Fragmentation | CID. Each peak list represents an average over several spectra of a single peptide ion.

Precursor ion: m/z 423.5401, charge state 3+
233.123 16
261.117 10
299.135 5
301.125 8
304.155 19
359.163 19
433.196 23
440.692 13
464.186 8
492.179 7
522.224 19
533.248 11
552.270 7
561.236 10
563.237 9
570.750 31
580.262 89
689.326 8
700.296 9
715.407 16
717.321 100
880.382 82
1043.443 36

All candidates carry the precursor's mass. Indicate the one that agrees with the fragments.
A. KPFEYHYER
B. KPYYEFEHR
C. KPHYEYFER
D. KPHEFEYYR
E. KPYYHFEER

Answer E: KPYYHFEER. Number of matched b and y ions: 4 for A, 8 for B, 4 for C, 3 for D and 12 for E.

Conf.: almost certain
Peak assignments: 304.16 [y(2)] | 433.20 [y(3)] | 580.26 [y(4)] | 717.32 [y(5)] | 359.16 [y(5)(2+)] | 880.38 [y(6)] | 440.69 [y(6)(2+)] | 1043.44 [y(7)] | 522.22 [y(7)(2+)] | 570.75 [y(8)(2+)] | 552.27 [b(4)] | 689.33 [b(5)] | 563.24 [y(4)-NH3] | 700.30 [y(5)-NH3] | 233.12 [internal-PY-CO] | 261.12 [internal-PY] | 301.13 [internal-YH] | 464.19 [internal-YYH] | 561.24 [internal-PYYH]